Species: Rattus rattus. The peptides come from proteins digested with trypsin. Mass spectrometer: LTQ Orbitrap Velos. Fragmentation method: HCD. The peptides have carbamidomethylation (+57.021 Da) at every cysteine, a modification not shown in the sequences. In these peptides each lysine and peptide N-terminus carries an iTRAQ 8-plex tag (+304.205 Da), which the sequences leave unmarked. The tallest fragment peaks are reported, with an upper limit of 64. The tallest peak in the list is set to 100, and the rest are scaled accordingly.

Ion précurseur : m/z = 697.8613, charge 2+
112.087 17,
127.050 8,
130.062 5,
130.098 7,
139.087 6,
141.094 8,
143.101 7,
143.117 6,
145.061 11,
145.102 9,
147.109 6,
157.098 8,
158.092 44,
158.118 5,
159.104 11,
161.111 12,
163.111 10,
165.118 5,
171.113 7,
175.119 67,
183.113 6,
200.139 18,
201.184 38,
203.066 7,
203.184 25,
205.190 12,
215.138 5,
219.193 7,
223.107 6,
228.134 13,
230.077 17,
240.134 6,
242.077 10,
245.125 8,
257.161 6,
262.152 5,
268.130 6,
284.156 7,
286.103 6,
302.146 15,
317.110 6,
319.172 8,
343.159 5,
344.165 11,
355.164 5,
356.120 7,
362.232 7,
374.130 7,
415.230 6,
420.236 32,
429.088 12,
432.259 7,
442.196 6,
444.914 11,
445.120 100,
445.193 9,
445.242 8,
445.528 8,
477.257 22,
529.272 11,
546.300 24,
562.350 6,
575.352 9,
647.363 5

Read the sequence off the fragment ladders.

Charge 2+ and m/z 697.8613 put the neutral mass of the precursor at 1393.708 Da.

We read the y series from the C-terminus, starting from water plus a proton (19.018):
y1 175.119: +156.101 = R
y2 262.152: +87.033 = S
y3 319.172: +57.020 = G
y4 432.259: +113.087 = L/I
y5 546.300: +114.041 = N
Remainder from the last y ion to MH+: 848.42 = an unread stretch

Starting from a proton (1.007), the b series reads from the N-terminus:
b1 420.236: +419.229 = D with the terminal +304.21
b2 477.257: +57.021 = G
b4 647.363: +170.106 = a gap that fits A + V, or G + L/I (order open)

Across the two ladders, b 647.363 to the complement of y 546.300: 202.06 = a gap that fits A + M, or D + S (order open)

These singly charged ions give only part of the sequence: DG{170.106}{202.06}NLGSR. I and L are not distinguished.

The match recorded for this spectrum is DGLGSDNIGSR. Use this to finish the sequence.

- LG: calculated 170.106, observed 170.106
- SD: calculated 202.059, observed 202.06
Total: 1393.710 Da calculated, 1393.708 Da from the precursor.

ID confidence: 99%
Identified fragments:
- imm(R-NH3), 112.09
- y1-NH3, 158.09
- y1, 175.12
- internal-GLG, 228.13
- y2-NH3, 245.13
- y2, 262.15
- y3-NH3, 302.15
- internal-SDN, 317.11
- y3, 319.17
- internal-DNI, 343.16
- internal-GSDN, 374.13
- y4-NH3, 415.23
- b1, 420.24
- y4, 432.26
- b2, 477.26
- y5-NH3, 529.27
- y5, 546.30
- a3, 562.35
- b4, 647.36